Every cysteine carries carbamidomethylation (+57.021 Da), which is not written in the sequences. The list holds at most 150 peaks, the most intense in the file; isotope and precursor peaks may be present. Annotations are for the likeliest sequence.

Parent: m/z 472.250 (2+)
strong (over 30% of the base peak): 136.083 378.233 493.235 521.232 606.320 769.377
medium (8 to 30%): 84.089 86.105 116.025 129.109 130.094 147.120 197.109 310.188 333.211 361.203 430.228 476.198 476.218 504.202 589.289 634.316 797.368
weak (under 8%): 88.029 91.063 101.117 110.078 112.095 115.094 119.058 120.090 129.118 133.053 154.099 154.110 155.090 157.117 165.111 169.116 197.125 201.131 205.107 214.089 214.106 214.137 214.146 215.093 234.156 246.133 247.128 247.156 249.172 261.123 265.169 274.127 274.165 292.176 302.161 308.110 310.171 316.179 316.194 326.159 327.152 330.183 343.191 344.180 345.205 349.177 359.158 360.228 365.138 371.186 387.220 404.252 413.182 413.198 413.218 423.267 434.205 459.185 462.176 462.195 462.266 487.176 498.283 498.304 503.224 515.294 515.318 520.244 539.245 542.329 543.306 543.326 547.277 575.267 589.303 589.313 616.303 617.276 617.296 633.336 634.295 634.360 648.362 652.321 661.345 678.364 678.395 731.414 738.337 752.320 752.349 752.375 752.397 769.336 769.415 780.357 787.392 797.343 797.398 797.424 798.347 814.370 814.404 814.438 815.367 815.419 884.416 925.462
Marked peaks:
- a5, 606.32
- b4, 521.23
- a4, 493.24
- b5, 634.32
- b3, 361.20
- a3, 333.21
- b4-NH3, 504.20
- b6, 797.37
- b3-NH3, 344.18
- b5-NH3, 617.30
- y2, 310.17
- b3-H2O, 343.19
- b4-H2O, 503.22
- y3, 423.27
- b4++, 261.12
- b5-H2O, 616.30
- b6-NH3, 780.36
- y6, 787.39
Match: RGFCLYK [0.75]

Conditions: Recorded for this sample: organism: Helicobacter pylori. Digestion: trypsin.